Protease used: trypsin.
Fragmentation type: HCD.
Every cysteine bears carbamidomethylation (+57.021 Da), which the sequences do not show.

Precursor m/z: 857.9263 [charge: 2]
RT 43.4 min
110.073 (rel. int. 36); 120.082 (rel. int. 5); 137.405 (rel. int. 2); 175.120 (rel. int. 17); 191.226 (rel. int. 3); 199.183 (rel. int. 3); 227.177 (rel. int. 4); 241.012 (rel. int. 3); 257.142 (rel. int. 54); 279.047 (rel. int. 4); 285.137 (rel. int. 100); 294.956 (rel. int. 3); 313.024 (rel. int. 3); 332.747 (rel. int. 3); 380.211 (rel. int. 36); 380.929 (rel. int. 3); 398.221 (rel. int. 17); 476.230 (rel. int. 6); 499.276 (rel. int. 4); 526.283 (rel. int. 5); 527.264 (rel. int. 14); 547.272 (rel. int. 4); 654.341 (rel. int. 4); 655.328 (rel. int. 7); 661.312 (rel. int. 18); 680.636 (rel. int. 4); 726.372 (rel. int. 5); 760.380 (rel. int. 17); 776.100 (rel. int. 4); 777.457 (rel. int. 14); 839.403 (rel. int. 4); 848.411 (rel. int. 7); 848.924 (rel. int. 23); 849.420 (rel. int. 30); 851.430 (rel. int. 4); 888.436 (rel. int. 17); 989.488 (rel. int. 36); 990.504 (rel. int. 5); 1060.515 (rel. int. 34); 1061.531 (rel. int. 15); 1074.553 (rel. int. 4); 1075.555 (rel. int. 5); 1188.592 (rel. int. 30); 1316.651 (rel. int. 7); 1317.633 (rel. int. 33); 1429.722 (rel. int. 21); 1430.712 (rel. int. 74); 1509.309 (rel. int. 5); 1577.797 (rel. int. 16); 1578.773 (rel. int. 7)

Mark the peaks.
110.07 immonium H; 120.08 immonium F; 175.12 y1; 257.14 a2; 285.14 b2; 380.21 b3-H2O; 398.22 b3; 476.23 y3; 527.26 b4; 547.27 y4; 655.33 b5; 661.31 y5; 726.37 b6; 760.38 y6; 848.92 p-H2O++; 849.42 p-NH3++; 888.44 y7; 989.49 y8; 1060.52 y9; 1188.59 y10; 1317.63 y11; 1430.71 y12; 1577.80 y13

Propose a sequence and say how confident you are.
HFLQ[+0.9840]QATQVNAWDR
Estimated probability: 98%

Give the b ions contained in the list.
b2, b3, b4, b5 and b6.

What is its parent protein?
Nuclear pore glycoprotein p62 (NUP62, P37198), residues 350 to 363.